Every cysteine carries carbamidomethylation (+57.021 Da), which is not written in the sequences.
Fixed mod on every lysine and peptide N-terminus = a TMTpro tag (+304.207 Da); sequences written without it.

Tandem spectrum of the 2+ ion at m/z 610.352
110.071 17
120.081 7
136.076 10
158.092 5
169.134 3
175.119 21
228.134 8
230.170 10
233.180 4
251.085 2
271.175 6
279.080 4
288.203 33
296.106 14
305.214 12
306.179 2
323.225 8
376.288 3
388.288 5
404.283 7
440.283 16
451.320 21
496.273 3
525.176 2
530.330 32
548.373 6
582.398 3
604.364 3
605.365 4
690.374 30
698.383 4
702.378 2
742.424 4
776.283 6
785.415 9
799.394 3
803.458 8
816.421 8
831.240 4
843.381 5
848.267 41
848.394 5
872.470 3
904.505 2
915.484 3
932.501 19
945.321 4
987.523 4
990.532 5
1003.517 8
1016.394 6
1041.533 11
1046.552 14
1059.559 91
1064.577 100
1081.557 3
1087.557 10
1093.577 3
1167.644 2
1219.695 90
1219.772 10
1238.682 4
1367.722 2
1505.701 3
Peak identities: {"175.119": "y1", "288.203": "y2", "530.330": "y4", "702.378": "y6", "816.421": "y7", "404.283": "b1", "690.374": "b4", "803.458": "b5", "932.501": "b6", "158.092": "y1-NH3", "271.175": "y2-NH3", "799.394": "y7-NH3", "376.288": "a1", "904.505": "a6", "1219.695": "precursor", "305.214": "whole tag"}
Ranked matches:
#1 VNGDIEIR: confident
Molecular formula: C46[13C]7H91N13[15N]2O17; Share of listed intensity explained: 35%; Cleavages seen: 6 of 7; Neutral mass: 1218.689 Da; Stretches of unproven order: G3-D4

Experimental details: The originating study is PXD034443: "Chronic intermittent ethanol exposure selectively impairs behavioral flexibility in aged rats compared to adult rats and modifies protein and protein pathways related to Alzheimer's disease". Sample: Rattus norvegicus. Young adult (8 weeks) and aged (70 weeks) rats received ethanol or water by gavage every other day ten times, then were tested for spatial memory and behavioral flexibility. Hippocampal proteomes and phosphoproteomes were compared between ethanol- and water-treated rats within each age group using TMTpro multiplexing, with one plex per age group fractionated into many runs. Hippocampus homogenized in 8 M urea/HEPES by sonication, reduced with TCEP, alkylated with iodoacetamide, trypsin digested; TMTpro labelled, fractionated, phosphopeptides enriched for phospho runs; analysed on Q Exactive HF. Sample conditions: material: hippocampus; time: young adult (8 weeks old at start); tmt mix: ethanol gavage and water gavage rats; fraction: 16. The protease here was trypsin. Which instrument? Q Exactive HF.